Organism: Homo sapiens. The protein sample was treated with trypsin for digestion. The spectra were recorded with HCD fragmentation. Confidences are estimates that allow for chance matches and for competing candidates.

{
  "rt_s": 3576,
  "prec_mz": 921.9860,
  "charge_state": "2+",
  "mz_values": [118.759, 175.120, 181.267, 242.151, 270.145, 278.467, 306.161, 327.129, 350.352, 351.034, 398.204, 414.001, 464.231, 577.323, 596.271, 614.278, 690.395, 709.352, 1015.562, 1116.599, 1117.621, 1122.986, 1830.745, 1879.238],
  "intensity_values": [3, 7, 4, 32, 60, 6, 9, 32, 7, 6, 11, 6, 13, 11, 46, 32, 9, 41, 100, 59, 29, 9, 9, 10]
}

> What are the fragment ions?
175.120 y1, 242.151 a3, 270.145 b3, 306.161 y2, 398.204 b4, 464.231 y4, 577.323 y5, 596.271 b6-H2O, 614.278 b6, 690.395 y6, 709.352 b7-H2O, 1015.562 y9, 1116.599 y10

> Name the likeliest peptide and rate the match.
(+42.01)-GAVQDTLTPEVLLSAMR
Match probability: 0.99
Alternatives: -

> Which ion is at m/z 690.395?
Ion: y6. m/z: 690.395. Corresponds to the last 6 residues (LLSAMR), charge 1+.

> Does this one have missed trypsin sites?
None.